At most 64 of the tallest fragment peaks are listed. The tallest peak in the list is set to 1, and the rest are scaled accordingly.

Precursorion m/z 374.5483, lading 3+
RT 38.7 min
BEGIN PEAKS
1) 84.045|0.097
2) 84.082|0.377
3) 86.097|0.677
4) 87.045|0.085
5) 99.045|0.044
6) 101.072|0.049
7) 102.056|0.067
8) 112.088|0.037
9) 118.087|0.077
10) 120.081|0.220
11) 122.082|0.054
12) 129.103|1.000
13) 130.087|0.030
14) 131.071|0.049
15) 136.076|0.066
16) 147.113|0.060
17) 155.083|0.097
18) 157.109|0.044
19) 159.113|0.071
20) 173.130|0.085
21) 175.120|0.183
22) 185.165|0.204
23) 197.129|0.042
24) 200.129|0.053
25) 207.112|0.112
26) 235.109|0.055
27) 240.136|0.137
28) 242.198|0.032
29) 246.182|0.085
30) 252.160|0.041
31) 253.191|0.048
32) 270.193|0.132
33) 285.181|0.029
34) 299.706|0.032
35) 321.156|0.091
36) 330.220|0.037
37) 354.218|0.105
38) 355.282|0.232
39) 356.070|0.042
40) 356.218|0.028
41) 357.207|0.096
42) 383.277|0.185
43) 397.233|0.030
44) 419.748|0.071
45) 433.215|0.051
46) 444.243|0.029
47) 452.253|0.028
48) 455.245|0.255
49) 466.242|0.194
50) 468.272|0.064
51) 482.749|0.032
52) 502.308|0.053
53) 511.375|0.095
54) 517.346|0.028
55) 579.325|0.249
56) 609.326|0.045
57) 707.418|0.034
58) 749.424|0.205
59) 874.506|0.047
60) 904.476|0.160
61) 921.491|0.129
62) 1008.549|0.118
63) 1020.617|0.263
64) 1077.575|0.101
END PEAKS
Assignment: LVSDKLYQR - confident, 99%
Molecular formula: C50H84N14O15; Error: -0.9 ppm; Cleavages seen: 6 of 8; From protein: P2X purinoceptor 7 (P2RX7, Q99572); Organism: Homo sapiens; Order taken from the database: S3-D4, Y7-Q8
Marked peaks:
BEGIN PEAKS
1) 84.045|0.097 = immonium Q-NH3
2) 84.082|0.377 = immonium K-NH3
3) 86.097|0.677 = immonium L/I
4) 87.045|0.085 = none
5) 99.045|0.044 = none
6) 101.072|0.049 = immonium Q
7) 102.056|0.067 = none
8) 112.088|0.037 = immonium R-NH3
9) 118.087|0.077 = none
10) 120.081|0.220 = none
11) 122.082|0.054 = none
12) 129.103|1.000 = none
13) 130.087|0.030 = none
14) 131.071|0.049 = none
15) 136.076|0.066 = immonium Y
16) 147.113|0.060 = none
17) 155.083|0.097 = none
18) 157.109|0.044 = y1-H2O
19) 159.113|0.071 = none
20) 173.130|0.085 = none
21) 175.120|0.183 = y1
22) 185.165|0.204 = a2
23) 197.129|0.042 = none
24) 200.129|0.053 = none
25) 207.112|0.112 = none
26) 235.109|0.055 = none
27) 240.136|0.137 = none
28) 242.198|0.032 = none
29) 246.182|0.085 = none
30) 252.160|0.041 = none
31) 253.191|0.048 = none
32) 270.193|0.132 = none
33) 285.181|0.029 = none
34) 299.706|0.032 = none
35) 321.156|0.091 = none
36) 330.220|0.037 = none
37) 354.218|0.105 = y5++
38) 355.282|0.232 = none
39) 356.070|0.042 = none
40) 356.218|0.028 = none
41) 357.207|0.096 = none
42) 383.277|0.185 = none
43) 397.233|0.030 = none
44) 419.748|0.071 = none
45) 433.215|0.051 = none
46) 444.243|0.029 = int SDKL
47) 452.253|0.028 = none
48) 455.245|0.255 = y7++
49) 466.242|0.194 = y3
50) 468.272|0.064 = none
51) 482.749|0.032 = none
52) 502.308|0.053 = none
53) 511.375|0.095 = none
54) 517.346|0.028 = none
55) 579.325|0.249 = y4
56) 609.326|0.045 = none
57) 707.418|0.034 = y5
58) 749.424|0.205 = none
59) 874.506|0.047 = none
60) 904.476|0.160 = none
61) 921.491|0.129 = none
62) 1008.549|0.118 = y8
63) 1020.617|0.263 = none
64) 1077.575|0.101 = none
END PEAKS

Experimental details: This sample is of Homo sapiens origin. Experimental condition: extract: MHC class I immunoprecipitated peptides. The peptides were measured without protease digestion. Acquisition was done on orbitrap.